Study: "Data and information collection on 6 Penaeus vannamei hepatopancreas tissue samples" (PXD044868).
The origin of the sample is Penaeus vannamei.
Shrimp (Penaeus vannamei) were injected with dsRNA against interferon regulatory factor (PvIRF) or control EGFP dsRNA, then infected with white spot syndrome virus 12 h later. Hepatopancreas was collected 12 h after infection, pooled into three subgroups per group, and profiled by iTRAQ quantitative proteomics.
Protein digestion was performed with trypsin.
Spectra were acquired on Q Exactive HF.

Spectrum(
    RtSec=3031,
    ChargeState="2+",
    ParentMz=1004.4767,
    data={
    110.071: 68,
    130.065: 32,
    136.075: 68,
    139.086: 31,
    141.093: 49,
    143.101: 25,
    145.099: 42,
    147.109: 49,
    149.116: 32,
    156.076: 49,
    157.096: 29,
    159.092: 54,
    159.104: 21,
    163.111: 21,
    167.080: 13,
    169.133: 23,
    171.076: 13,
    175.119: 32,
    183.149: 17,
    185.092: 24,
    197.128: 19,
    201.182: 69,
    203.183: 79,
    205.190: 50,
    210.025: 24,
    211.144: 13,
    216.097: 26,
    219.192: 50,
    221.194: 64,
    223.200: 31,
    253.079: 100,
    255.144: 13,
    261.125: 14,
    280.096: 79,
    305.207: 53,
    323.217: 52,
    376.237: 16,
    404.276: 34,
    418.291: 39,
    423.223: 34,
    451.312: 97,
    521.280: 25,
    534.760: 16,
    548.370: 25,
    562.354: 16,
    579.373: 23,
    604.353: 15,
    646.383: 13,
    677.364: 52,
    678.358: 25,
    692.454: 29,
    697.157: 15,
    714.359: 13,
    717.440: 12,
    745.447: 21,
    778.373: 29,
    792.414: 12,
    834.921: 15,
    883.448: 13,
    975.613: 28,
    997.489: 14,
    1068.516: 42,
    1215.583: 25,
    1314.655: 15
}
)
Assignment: [+304.2054]-TDTNFGGAFVVDSIM[+15.9949]N, probability 70%
Measured neutral mass: 2006.939 Da
Identified fragments: 280.096: y2+ | 521.280: b2+ | 883.448: b5+ | 997.489: b7+ | 1068.516: b8+ | 1215.583: b9+ | 1314.655: b10+ | 216.097: y2-CH4SO+